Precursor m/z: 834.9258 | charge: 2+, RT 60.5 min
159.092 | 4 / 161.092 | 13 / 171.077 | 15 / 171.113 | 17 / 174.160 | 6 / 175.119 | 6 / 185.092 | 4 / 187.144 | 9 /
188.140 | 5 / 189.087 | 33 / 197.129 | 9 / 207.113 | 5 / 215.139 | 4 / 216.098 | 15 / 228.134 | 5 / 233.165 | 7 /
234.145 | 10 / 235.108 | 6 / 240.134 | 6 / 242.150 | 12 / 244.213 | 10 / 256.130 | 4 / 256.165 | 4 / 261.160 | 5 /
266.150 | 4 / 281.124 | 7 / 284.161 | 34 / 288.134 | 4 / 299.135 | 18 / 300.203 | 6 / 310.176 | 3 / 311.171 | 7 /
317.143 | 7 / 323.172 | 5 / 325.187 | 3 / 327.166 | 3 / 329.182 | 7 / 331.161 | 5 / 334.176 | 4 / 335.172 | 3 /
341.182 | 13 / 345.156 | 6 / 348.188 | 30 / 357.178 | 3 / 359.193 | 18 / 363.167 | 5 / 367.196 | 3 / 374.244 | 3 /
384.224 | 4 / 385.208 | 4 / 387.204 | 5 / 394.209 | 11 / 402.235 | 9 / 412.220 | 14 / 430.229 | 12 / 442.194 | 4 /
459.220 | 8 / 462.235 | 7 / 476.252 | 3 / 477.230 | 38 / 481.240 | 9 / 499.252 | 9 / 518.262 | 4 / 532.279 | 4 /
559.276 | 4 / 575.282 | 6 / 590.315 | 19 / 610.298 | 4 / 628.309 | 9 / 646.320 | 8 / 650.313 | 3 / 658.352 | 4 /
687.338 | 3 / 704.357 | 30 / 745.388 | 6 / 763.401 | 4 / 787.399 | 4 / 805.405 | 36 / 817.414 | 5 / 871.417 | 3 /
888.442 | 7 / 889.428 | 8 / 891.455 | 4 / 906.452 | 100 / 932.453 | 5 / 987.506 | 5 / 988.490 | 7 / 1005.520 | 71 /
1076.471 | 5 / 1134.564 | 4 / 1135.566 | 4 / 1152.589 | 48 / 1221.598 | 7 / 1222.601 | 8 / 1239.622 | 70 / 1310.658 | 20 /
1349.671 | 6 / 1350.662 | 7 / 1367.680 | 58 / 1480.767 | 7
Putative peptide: STIGASFVTTNIENSK (prob. 0.99)
Mods: none
Elemental formula: C71H117N19O27
Calculated mass: 1667.8366 Da
Matched intensity: 80%
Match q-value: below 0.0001
Measured neutral mass: 1667.837 Da
Assignments:
mz,ion
234.145,y2
348.188,y3
477.230,y4
590.315,y5
704.357,y6
805.405,y7
906.452,y8
1005.520,y9
1152.589,y10
1239.622,y11
1310.658,y12
1367.680,y13
1480.767,y14
189.087,b2
359.193,b4
430.229,b5
763.401,b8
331.161,y3-NH3
459.220,y4-H2O
787.399,y7-H2O
888.442,y8-H2O
889.428,y8-NH3
987.506,y9-H2O
988.490,y9-NH3
1135.566,y10-NH3
1222.601,y11-NH3
1349.671,y13-H2O
1350.662,y13-NH3
171.077,b2-H2O
284.161,b3-H2O
341.182,b4-H2O
412.220,b5-H2O
499.252,b6-H2O
646.320,b7-H2O
745.388,b8-H2O
161.092,a2
402.235,a5
171.113,internal-IG
187.144,internal-TI-CO
197.129,internal-TI-H2O
207.113,internal-SF-CO
215.139,internal-TI
216.098,internal-TN
228.134,internal-NI
235.108,internal-SF
242.150,internal-IGA
299.135,internal-TTN-H2O
311.171,internal-TNI-H2O
317.143,internal-TTN
329.182,internal-TNI
334.176,internal-SFV
357.178,internal-NIE
363.167,internal-GASF

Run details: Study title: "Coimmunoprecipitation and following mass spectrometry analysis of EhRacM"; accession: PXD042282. Origin (species): Entamoeba histolytica HM-1:IMSS. The sample was digested using trypsin. MS instrument: Orbitrap Fusion Lumos.